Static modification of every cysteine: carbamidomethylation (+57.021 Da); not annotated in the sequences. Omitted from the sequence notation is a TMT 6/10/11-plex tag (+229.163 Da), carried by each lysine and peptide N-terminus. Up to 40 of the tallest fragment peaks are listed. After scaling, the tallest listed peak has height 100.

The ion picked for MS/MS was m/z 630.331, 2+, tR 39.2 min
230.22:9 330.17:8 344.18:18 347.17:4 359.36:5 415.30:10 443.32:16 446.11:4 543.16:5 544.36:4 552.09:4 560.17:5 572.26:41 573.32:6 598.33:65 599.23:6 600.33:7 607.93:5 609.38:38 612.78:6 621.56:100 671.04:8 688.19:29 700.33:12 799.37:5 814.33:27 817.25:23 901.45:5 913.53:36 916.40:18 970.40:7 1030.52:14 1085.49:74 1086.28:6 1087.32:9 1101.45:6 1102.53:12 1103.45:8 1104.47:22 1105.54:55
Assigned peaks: 330.17 is y3-NH3; 344.18 is b1; 347.17 is y3; 415.30 is a2; 443.32 is b2; 446.11 is y4; 543.16 is y5-NH3; 560.17 is y5; 572.26 is b3; 573.32 is b3 isotope; 621.56 is parent-H2O++; 688.19 is y6; 700.33 is b4; 799.37 is y7-H2O; 814.33 is b5; 817.25 is y7; 913.53 is b6; 916.40 is y8; 970.40 is b7; 1085.49 is b8
Sequences that fit:
#1 NVEQNVGDR (0.99)
PTMs: only the fixed ones
Molecular formula: C48[13C]4H87N16[15N]O19
Bonds covered: 8 of 8
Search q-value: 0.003
Source protein: 60S ribosomal protein L8-3 (PAPYR_2809, A0ABQ8UP62)
Location: 608-616
Species: Paratrimastix pyriformis
Cleavage: one end was not made by the enzyme

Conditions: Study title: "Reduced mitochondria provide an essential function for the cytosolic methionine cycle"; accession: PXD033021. Sample origin: Paratrimastix pyriformis. Experimental condition: material: cells; tmt channels: differential centrifugation subcellular fractions (LOPIT). Peptides were produced with trypsin as the protease. Acquisition details: instrument Orbitrap Fusion, fragmentation CID. Low-resolution MS/MS; allow 0.5 m/z on fragment masses.